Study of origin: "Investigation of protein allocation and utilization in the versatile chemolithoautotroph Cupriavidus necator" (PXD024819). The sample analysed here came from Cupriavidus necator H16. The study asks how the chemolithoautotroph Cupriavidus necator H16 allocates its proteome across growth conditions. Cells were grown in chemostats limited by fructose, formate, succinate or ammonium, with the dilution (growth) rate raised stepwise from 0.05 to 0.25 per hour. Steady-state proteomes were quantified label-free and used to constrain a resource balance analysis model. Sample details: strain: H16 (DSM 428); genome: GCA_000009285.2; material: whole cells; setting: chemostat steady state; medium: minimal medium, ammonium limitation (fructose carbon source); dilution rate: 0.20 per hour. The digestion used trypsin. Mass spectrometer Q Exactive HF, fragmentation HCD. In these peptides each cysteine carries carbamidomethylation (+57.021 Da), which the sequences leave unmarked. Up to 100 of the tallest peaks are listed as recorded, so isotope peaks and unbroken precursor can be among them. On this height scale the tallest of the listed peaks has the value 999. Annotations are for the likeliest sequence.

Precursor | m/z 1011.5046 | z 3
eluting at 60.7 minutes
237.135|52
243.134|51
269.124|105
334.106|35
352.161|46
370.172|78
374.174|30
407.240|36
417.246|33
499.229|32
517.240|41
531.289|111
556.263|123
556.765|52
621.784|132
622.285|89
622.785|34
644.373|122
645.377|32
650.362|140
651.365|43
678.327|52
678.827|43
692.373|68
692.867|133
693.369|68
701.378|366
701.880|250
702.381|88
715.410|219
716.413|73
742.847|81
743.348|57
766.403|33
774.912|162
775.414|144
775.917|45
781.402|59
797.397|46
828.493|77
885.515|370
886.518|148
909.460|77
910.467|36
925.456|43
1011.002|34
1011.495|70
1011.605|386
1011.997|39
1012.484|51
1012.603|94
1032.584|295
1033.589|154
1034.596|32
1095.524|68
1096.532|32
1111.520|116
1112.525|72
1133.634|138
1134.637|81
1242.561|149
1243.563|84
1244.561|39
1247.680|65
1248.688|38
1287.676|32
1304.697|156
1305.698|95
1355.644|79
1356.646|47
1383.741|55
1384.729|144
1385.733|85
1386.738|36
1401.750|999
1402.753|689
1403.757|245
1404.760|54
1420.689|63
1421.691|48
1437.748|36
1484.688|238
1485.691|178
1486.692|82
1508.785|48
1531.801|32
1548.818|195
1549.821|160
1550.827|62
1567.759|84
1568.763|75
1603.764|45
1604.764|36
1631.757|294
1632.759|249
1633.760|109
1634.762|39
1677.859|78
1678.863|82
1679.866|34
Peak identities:
ion	m/z
y3+ +LER	417.246
y4+ +N	531.289
y5+ +L	644.373
y6+ +A	715.410
y7+ +L	828.493
y8+ +G	885.515
y9+ +F	1032.584
y10+ +T	1133.634
y11+ +N	1247.680
y12+ +G	1304.697
y13+ +P	1401.750
y13++	701.378
y14+ +F	1548.818
y14++	774.912
y15+ +E	1677.859
b2+ +VH	237.135
b4+ +GL	407.240
b7+ +SGV	650.362
b8+ +M(+15.99)	797.397
b9+ +Q	925.456
b11+ +GE	1111.520
b11++	556.263
b12+ +M	1242.561
b12++	621.784
b13+ +L	1355.644
b13++	678.327
b14+ +E	1484.688
b14++	742.847
b15+ +F	1631.757
y12-NH3+	1287.676
y13-H2O+	1383.741
y13-NH3+	1384.729
y13-H2O++	692.373
y13-NH3++	692.867
y14-NH3+	1531.801
y14-NH3++	766.403
b15-CH4SO+	1567.759
b27-H2O++	1420.689
a15+	1603.764
int(LE)	243.134
int(PGN)	269.124
int(PGNT)	370.172
int(EML)	374.174
int(PGNTF)	517.240
b11++ isotope	556.765
b12++ isotope	622.285
b12++ 2nd isotope	622.785
y5+ isotope	645.377
b7+ isotope	651.365
b13++ isotope	678.827
y13-NH3++ isotope	693.369
y13++ isotope	701.880
y13++ 2nd isotope	702.381
y6+ isotope	716.413
b14++ isotope	743.348
y14++ isotope	775.414
y14++ 2nd isotope	775.917
y8+ isotope	886.518
y9+ isotope	1033.589
y9+ 2nd isotope	1034.596
b11+ isotope	1112.525
y10+ isotope	1134.637
b12+ isotope	1243.563
b12+ 2nd isotope	1244.561
y11+ isotope	1248.688
y12+ isotope	1305.698
b13+ isotope	1356.646
y13-NH3+ isotope	1385.733
y13-NH3+ 2nd isotope	1386.738
y13+ isotope	1402.753
y13+ 2nd isotope	1403.757
y13+ 3rd isotope	1404.760
b14+ isotope	1485.691
b14+ 2nd isotope	1486.692
y14+ isotope	1549.821
y14+ 2nd isotope	1550.827
b15-CH4SO+ isotope	1568.763
a15+ isotope	1604.764
b15+ isotope	1632.759
b15+ 2nd isotope	1633.760
b15+ 3rd isotope	1634.762
y15+ isotope	1678.863
y15+ 2nd isotope	1679.866
Candidate: VHGLSGVM(+15.99)QGEMLEFPGNTFGLALNLER
Confidence: 65%
Could also be: VHGLSGVMQGEM(+15.99)LEFPGNTFGLALNLER [35%]
These differ only in where the modification sits.
Protein: ATP synthase subunit alpha (atpA, Q0K5M5); Position in protein: 41-68